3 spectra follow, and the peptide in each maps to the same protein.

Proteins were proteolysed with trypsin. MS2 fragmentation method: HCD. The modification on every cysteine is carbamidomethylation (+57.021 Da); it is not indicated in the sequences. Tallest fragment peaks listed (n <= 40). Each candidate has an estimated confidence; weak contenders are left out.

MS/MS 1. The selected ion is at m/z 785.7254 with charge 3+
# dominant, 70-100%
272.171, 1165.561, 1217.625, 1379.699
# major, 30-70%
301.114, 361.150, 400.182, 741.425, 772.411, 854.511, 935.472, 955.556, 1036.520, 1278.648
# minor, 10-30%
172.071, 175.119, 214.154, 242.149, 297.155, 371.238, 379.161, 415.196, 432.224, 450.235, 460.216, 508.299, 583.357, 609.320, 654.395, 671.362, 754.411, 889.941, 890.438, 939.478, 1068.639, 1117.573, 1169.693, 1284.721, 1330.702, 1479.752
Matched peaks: 172.071 is GN internal | 175.119 is y1 | 272.171 is y2 | 301.114 is GNE internal | 361.150 is b4-H2O | 371.238 is y3 | 379.161 is b4 | 400.182 is VGNE internal | 460.216 is b5-H2O | 508.299 is y4 | 671.362 is y5 | 772.411 is y6 | 889.941 is y15++ | 890.438 is y15++ isotope | 935.472 is y7 | 939.478 is y16++ | 1036.520 is y8 | 1165.561 is y9 | 1278.648 is y10 | 1379.699 is y11
Matches: {"AGYSVVGNEVTLETYTYHVPR": 0.99}

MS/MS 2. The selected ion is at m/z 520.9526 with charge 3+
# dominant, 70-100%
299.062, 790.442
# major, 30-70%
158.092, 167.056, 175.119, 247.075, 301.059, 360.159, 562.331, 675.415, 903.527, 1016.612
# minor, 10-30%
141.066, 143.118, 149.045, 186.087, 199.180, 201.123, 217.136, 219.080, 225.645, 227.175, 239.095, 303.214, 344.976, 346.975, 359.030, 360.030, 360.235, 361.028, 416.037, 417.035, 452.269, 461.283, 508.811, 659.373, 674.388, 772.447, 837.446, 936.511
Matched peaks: 158.092 is a2 | 175.119 is y1 | 186.087 is b2 | 199.180 is LL-CO internal | 219.080 is DM-CO internal | 227.175 is LL internal | 247.075 is DM internal | 303.214 is y2 | 360.159 is DML internal | 360.235 is y3 | 452.269 is y8++ | 461.283 is y4 | 508.811 is y9++ | 562.331 is y5 | 675.415 is y6 | 790.442 is y7 | 903.527 is y8 | 1016.612 is y9
Matches: {"NADMLLLDLTTGKR": 0.99}

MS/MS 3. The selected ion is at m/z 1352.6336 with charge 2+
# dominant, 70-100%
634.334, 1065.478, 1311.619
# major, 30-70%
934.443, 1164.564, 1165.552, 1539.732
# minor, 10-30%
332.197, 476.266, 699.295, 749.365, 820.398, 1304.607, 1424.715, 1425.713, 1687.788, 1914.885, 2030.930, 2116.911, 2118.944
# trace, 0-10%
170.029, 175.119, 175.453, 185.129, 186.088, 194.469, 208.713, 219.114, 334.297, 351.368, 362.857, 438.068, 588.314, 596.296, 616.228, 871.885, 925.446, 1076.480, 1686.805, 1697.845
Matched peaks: 175.119 is y1 | 185.129 is b2 | 186.088 is GQ internal | 219.114 is AF internal | 332.197 is b3 | 476.266 is y4 | 588.314 is b6 | 634.334 is y6 | 749.365 is y7 | 820.398 is y8 | 934.443 is y9 | 1065.478 is y10 | 1164.564 is y11 | 1311.619 is y12 | 1424.715 is y13 | 1425.713 is y13 isotope | 1539.732 is y14 | 1686.805 is y15 | 1914.885 is y17
Matches: {"IAFAGQSDNNFDIFVMNADGTGMIR": 0.99}

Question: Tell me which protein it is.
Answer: Tol-Pal system protein TolB (tolB, Q6MRB2, Bdellovibrio bacteriovorus).

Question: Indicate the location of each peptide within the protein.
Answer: AGYSVVGNEVTLETYTYHVPR (122-142), NADMLLLDLTTGKR (245-258), IAFAGQSDNNFDIFVMNADGTGMIR (369-393).

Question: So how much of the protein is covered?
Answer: 13% coverage, from 60 of 461 residues.